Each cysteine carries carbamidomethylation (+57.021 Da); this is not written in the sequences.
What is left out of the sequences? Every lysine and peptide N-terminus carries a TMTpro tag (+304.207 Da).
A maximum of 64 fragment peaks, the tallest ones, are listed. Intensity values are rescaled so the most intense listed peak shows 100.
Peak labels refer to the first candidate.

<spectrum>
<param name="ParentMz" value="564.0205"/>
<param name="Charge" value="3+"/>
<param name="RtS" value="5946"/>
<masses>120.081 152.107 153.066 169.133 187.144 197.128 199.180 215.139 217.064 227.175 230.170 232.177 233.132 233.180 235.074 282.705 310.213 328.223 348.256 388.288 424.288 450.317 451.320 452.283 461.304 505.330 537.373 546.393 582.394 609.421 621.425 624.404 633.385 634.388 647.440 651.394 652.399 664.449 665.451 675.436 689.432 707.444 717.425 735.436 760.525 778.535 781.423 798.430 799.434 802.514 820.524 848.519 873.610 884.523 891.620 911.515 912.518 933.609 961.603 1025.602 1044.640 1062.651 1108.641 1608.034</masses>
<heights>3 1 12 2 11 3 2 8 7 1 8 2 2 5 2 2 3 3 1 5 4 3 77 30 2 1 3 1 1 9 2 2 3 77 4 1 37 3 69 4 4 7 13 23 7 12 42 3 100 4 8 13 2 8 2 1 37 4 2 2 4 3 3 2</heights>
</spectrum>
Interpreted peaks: 451.320 (y(1) +K), 282.705 (y(2)++ +L), 665.451 (y(3) +T), 778.535 (y(4) +L), 891.620 (y(5) +L), 452.283 (b(1) +F), 652.399 (b(3) +LS), 799.434 (b(4) +M(ox)), 912.518 (b(5) +L), 1025.602 (b(6) +L), 546.393 (y(2)-H2O), 647.440 (y(3)-H2O), 760.525 (y(4)-H2O), 873.610 (y(5)-H2O), 634.388 (b(3)-H2O), 735.436 (b(4)-CH4SO), 781.423 (b(4)-H2O), 848.519 (b(5)-CH4SO), 961.603 (b(6)-CH4SO), 1062.651 (b(7)-CH4SO), 1108.641 (b(7)-H2O), 424.288 (a(1)), 537.373 (a(2)), 624.404 (a(3)), 884.523 (a(5)), 187.144 (int. LT-CO), 197.128 (int. LT-H2O), 199.180 (int. LL-CO), 215.139 (int. LT), 217.064 (int. SM(ox)-H2O), 227.175 (int. LL), 235.074 (int. SM(ox)), 310.213 (int. LLT-H2O), 328.223 (int. LLT), 120.081 (Imm-F)
Match: FLSM(ox)LLTLK, probability 0.99
PTMs: oxidation on M4
Formula: C67[13C]14H138N12[15N]4O19S
Theoretical neutral mass: 1689.0396 Da
Error: +0.0 ppm
Bonds covered: 7 of 8
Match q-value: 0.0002
Order not shown by the fragments: L2-S3

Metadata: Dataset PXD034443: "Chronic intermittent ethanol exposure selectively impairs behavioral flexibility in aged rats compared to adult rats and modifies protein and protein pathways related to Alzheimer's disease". Material from Rattus norvegicus was analysed. Experimental condition: material: hippocampus; time: aged (70 weeks old at start); tmt mix: ethanol gavage and water gavage rats; fraction: 11. Digestion enzyme: trypsin. Source instrument: Q Exactive HF.